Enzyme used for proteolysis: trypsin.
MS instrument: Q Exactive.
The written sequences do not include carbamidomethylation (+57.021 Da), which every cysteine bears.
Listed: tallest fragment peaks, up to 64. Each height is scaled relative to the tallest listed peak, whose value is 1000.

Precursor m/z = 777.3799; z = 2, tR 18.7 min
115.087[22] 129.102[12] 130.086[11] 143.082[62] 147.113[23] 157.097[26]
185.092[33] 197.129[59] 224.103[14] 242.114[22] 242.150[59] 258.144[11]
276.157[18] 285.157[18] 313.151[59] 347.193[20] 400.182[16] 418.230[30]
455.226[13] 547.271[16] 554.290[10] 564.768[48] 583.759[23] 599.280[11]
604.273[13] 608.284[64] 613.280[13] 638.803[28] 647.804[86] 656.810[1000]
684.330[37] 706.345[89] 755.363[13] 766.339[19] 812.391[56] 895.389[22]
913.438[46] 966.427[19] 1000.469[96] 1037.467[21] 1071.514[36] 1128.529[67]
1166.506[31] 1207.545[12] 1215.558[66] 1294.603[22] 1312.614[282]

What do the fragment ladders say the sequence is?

The precursor sits at m/z 777.3799 with charge 2+, so the neutral mass is 1552.745 Da.

y ladder (C-terminus first), start = water + proton (19.018):
y1 147.113: +128.095 = K
y2 276.157: +129.044 = E
y3 347.193: +71.036 = A
y4 418.230: +71.037 = A
y5 547.271: +129.041 = E
y6 684.330: +137.059 = H
y7 755.363: +71.033 = A
y8 812.391: +57.028 = G
y9 913.438: +101.047 = T
y10 1000.469: +87.031 = S
y11 1071.514: +71.045 = A
y12 1128.529: +57.015 = G
y13 1215.558: +87.029 = S
y14 1312.614: +97.056 = P
Step from the last y ion to MH+: 241.14 = possibly L/I + Q (order not shown)

The b ladder begins at 1.007 (a proton) and is read from the N-terminus:
b2 143.082: +142.075 = a mass that would fit A + A
b3 242.150: +99.068 = V
b(n) 554.290: +312.140 = a stretch of undetermined residues

From these steps alone: {142.075}VPSGASTGAHEAAEK.

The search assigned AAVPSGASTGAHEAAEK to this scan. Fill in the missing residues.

Gap 142.075 -> AA (142.074)
Calculated mass 1552.748 Da; observed 1552.745 Da.

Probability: 0.99
Fragment matches: y14^2 at 656.810 | y14 at 1312.614 | y10 at 1000.469 | y15^2 at 706.345 | y14-H2O^2 at 647.804 | y12 at 1128.529 | y13 at 1215.558 | y13^2 at 608.284 | b2 at 143.082 | b3 at 242.150 | int. VP at 197.129 | int. PSGA at 313.151 | y8 at 812.391 | y12^2 at 564.768 | y9 at 913.438 | y6 at 684.330 | y11 at 1071.514 | int. PS at 185.092 | y4 at 418.230 | int. PS-CO at 157.097 | y1 at 147.113 | int. PSG at 242.114 | a2 at 115.087 | y14-H2O at 1294.603 | y3 at 347.193 | y2 at 276.157 | y5 at 547.271 | int. PSGAS at 400.182 | int. PSG-H2O at 224.103 | y7 at 755.363 | y1-H2O at 129.102 | y13-H2O^2 at 599.280 | y1-NH3 at 130.086 | y2-H2O at 258.144 | b7 at 554.290